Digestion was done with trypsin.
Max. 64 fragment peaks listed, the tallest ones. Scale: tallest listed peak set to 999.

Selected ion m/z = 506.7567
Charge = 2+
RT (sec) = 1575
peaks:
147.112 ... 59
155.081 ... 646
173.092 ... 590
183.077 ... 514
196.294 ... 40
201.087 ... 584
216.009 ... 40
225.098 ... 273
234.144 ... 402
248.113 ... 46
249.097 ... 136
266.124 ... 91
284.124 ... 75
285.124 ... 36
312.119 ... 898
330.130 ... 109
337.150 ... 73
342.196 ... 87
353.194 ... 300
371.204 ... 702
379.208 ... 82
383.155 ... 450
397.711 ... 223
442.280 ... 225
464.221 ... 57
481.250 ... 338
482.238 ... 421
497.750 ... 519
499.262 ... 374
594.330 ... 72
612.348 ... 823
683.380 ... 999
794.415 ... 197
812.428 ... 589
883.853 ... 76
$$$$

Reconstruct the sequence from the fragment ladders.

Neutral mass 1011.499 Da (precursor m/z 506.7567, 2+).

The y series is read from the C-terminus and starts from water plus a proton (19.018):
y1 147.112: +128.094 = K
y2 234.144: +87.032 = S
y3 371.204: +137.060 = H
y4 499.262: +128.058 = Q
y5 612.348: +113.086 = L/I
y6 683.380: +71.032 = A
y7 812.428: +129.048 = E
Interval from the last y ion to the full peptide (MH+): 200.08 = a mass that would fit A + E, or C + P

Reading from the N-terminal end, the b series starts at a proton (1.007):
b2 201.087: +200.080 = a mass that would fit A + E, or C + P
b3 330.130: +129.043 = E

So far the sequence reads <200.080>EALQHSK, with masses in place of the unread parts. Any L could be I.

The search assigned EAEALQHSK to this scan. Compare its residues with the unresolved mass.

Gap 200.080 -> EA (200.080)
Whole peptide: calculated 1011.499 Da, measured 1011.499.

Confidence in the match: very strong
Fragment matches: 147.112 = y1, 234.144 = y2, 371.204 = y3, 499.262 = y4, 612.348 = y5, 683.380 = y6, 342.196 = y6²⁺, 812.428 = y7, 201.087 = b2, 330.130 = b3, 353.194 = y3-H2O, 481.250 = y4-H2O, 482.238 = y4-NH3, 594.330 = y5-H2O, 794.415 = y7-H2O, 397.711 = y7-H2O²⁺, 183.077 = b2-H2O, 312.119 = b3-H2O, 383.155 = b4-H2O, 173.092 = a2, 497.750 = p-H2O²⁺, 225.098 = int. HS, 266.124 = int. QH, 379.208 = int. LQH